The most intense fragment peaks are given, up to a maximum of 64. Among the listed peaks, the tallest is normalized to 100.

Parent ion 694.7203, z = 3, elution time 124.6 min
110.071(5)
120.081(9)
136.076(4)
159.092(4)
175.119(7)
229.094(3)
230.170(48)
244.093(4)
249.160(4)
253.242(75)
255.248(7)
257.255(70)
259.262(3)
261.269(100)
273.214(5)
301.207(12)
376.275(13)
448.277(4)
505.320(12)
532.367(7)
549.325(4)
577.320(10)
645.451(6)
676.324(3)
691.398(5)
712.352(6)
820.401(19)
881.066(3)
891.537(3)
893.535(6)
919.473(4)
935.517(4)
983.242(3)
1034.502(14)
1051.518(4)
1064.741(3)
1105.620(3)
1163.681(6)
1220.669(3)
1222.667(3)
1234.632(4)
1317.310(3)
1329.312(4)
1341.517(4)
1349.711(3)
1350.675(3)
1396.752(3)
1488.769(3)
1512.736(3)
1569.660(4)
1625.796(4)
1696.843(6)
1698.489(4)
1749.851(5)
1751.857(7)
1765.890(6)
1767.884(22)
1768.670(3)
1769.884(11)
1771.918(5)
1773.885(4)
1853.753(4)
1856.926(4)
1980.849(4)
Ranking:
* (+229.16)-AFEQDVDK(+229.16)WEK(+229.16) - confident
Monoisotopic mass: 2081.1402 Da
Bonds covered: 9 of 10
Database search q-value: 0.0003
Observed mass: 2081.139 Da
Assigned peaks:
mz,ion
230.170,whole tag
820.401,b5
1034.502,b7
376.275,y1
505.320,y2
301.207,b1
577.320,b3
120.081,imm. F
1163.681,y5
691.398,y3
273.214,a1
159.092,imm. W
919.473,b6
549.325,a3
448.277,b2

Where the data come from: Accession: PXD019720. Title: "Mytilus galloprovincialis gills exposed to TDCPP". Sample organism: Mytilus galloprovincialis. Sample details: run type: fraction series; material: gills; mixed conditions: control, solvent control (acetone) and TDCPP 10 µg/L at 7 and 28 days; extract: high pH reversed-phase peptide fraction; fraction: fraction 4. The sample was digested using trypsin. Analysis was carried out on LTQ Orbitrap Elite.